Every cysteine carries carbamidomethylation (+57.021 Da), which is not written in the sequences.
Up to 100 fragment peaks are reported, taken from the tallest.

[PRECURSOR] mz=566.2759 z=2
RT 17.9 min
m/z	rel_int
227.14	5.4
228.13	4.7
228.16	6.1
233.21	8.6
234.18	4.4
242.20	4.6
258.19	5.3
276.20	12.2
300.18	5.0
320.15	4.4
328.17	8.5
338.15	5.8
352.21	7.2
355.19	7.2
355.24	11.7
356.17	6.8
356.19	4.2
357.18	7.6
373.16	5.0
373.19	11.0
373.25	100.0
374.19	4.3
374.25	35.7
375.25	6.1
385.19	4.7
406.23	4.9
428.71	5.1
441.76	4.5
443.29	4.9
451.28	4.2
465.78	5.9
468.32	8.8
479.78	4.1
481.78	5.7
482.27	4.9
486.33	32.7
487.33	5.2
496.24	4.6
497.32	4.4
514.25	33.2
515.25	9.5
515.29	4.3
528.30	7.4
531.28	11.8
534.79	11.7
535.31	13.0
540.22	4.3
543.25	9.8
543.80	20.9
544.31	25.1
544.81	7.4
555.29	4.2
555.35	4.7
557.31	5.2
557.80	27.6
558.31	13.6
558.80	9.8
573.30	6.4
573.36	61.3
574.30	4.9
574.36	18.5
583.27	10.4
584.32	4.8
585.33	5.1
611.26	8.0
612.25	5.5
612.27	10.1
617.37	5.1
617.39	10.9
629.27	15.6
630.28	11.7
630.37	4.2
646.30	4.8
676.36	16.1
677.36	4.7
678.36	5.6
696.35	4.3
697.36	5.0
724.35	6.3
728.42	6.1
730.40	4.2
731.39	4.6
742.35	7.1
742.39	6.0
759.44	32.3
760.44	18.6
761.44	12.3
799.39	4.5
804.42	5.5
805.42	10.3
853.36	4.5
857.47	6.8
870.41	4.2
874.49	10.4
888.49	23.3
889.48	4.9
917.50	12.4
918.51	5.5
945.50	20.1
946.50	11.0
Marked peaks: 276.20: y2; 373.25: y3; 486.33: y4; 573.36: y5; 759.44: y6; 888.49: y7; 945.50: y8; 646.30: b5; 258.19: y2-18; 468.32: y4-18; 555.35: y5-18; 531.28: a4; 355.24: y3-18 or b3-18; 374.19: y3 isotope; 487.33: y4 isotope; 574.30: y5 isotope; 760.44: y6 isotope; 889.48: y7 isotope; 946.50: y8 isotope
What it could be:
1) WGEWSLPEK, near certain
Mods: none
Chemical formula: C54H74N12O15
Calculated mass: 1130.5397 Da
Mass error: -2.1 ppm
Bond coverage: 7 of 8
Measured neutral mass: 1130.537 Da

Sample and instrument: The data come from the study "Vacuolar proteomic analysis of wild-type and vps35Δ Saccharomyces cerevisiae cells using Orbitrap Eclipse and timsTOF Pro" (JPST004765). The material is from Saccharomyces cerevisiae. Sample details: strain: BY4741; material: isolated vacuoles; genotype: vps35 deletion; time: stationary phase. Proteolytic enzyme: trypsin. Fragment tolerance: 0.5 m/z.